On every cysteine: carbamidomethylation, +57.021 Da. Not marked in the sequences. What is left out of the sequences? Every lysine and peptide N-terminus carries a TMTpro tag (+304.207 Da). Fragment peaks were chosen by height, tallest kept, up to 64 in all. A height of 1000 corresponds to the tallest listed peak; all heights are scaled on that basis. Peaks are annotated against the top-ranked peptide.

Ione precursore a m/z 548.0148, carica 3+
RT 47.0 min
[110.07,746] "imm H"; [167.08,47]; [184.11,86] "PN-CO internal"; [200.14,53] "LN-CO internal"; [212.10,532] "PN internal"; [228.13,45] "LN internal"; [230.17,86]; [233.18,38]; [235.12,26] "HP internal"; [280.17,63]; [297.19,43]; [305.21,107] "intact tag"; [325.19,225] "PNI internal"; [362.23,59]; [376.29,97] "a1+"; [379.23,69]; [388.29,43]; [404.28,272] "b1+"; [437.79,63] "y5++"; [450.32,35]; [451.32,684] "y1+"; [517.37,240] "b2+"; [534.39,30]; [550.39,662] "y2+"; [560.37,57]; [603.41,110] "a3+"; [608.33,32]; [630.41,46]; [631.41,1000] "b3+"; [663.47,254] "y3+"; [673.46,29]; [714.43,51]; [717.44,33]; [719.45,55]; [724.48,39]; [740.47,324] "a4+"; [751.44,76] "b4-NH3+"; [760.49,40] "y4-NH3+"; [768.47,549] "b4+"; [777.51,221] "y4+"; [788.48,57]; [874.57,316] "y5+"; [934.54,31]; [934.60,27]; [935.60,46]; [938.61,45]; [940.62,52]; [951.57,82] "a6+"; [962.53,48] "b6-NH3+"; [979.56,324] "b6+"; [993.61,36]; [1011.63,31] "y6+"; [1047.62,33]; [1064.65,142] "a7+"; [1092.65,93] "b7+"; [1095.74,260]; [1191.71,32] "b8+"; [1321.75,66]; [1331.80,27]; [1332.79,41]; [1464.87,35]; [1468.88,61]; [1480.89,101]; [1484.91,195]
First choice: VLNHPNIVK, probability 0.99
Elemental formula: C63[13C]14H130N16[15N]4O18 | Theoretical neutral mass: 1641.0223 Da | Precursor error: +0.2 ppm | Share of listed intensity explained: 79% | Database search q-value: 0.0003 | From protein: Serine/threonine-protein kinase MARK2 (Mark2, O08679) | Location: 106-114 | Precursor neutral mass: 1641.023 Da

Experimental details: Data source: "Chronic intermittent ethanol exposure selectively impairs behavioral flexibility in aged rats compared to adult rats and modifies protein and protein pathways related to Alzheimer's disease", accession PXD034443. Species sampled: Rattus norvegicus. Conditions of this sample: material: hippocampus; time: young adult (8 weeks old at start); tmt mix: ethanol gavage and water gavage rats; fraction: 15. Protein digestion was performed with trypsin. The mass spectrometer was Q Exactive HF.